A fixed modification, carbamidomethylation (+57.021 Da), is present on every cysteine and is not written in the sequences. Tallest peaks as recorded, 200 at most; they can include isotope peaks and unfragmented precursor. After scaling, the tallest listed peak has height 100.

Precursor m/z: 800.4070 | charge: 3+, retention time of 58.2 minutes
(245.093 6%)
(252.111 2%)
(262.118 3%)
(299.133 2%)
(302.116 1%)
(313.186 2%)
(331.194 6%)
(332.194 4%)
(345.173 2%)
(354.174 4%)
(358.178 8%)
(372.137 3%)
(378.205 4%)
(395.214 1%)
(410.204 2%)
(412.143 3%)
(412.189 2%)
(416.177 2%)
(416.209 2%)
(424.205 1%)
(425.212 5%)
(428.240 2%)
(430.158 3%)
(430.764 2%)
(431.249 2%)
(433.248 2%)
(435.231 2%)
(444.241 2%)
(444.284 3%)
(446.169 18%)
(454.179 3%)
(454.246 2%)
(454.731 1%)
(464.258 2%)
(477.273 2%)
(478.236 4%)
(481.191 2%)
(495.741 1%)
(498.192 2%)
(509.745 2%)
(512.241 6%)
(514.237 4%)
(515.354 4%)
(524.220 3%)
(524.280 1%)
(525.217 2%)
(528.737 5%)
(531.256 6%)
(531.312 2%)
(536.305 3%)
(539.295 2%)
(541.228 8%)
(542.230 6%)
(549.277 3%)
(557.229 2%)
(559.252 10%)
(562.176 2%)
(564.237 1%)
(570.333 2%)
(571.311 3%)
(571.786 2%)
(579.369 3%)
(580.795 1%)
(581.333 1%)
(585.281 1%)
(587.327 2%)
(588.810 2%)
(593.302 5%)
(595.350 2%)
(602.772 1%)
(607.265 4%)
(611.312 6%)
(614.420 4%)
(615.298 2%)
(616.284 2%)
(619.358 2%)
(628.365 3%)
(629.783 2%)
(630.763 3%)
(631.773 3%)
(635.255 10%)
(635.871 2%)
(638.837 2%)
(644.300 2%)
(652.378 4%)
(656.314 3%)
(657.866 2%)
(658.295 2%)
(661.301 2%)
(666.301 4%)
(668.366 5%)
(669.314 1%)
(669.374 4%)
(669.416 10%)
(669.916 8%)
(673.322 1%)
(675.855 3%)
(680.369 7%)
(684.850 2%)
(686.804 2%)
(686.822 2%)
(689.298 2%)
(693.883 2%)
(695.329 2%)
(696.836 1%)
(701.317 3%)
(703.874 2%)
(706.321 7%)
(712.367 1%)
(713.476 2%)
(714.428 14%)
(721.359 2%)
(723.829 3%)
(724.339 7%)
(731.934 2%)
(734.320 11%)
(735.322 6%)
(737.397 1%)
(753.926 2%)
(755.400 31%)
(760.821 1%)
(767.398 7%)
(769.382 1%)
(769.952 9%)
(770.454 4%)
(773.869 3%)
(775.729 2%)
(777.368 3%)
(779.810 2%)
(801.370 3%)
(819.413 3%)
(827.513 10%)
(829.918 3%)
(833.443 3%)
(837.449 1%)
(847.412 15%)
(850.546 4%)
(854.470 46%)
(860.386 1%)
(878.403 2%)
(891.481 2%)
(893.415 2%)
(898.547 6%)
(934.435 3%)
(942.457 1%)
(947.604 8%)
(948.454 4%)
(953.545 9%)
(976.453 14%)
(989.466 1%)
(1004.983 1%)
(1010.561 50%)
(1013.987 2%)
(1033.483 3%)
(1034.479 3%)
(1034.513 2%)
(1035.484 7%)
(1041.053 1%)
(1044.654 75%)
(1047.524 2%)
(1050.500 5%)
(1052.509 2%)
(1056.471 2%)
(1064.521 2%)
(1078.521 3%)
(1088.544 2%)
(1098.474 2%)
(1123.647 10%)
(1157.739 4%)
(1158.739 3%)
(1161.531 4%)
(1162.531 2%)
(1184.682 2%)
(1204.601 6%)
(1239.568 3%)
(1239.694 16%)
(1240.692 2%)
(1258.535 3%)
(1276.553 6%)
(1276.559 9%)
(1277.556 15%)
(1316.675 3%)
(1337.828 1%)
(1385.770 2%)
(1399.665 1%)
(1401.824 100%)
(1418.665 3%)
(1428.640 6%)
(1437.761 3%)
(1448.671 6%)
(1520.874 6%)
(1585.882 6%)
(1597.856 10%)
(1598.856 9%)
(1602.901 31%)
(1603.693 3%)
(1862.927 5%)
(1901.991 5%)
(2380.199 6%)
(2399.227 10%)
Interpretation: GYYNHVLEGQDLGVVSSHISPK
Reliability: 99%
Elemental formula: C107H163N29O34 | Monoisotopic mass: 2398.1917 Da | Explained intensity: 30% | Bonds covered: 17 of 21 | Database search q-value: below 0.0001 | Precursor neutral mass: 2398.199 Da
Assigned peaks: 1010.561 is y10, 854.470 is y8, 755.400 is y7, 847.412 is b7, 976.453 is b8, 734.320 is b6, 635.255 is b5, 1123.647 is y11, 1276.559 is b11, 953.545 is y9, 331.194 is y3, 1428.640 is b13-H2O, 735.322 is b6 13C, 425.212 is int SSHI, 1901.991 is y18, 668.366 is y6, 1161.531 is b10, 378.205 is y7^2+, 607.265 is a5, 669.374 is y6 13C, 948.454 is a8, 514.237 is int YNHV, 723.829 is b13^2+, 430.158 is int EGQD, 444.284 is y4, 1078.521 is b20^2+, 819.413 is a7, 833.443 is y16^2+, 1033.483 is b9, 1258.535 is b11-H2O, 1034.479 is b9 13C, 703.874 is y14-NH3^2+, 686.804 is b12-NH3^2+, 629.783 is b11-H2O^2+, 695.329 is b12^2+, 464.258 is int NHVL, 313.186 is y3-H2O, 435.231 is int HISP, 477.273 is y9^2+, 498.192 is b4, 1162.531 is b10 13C, 837.449 is y8-NH3, 424.205 is b7^2+, 737.397 is y7-H2O, 581.333 is y5, 712.367 is y14^2+

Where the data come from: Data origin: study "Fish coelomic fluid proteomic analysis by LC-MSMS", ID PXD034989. Proteins were cut into peptides with trypsin. MS instrument: timsTOF Pro.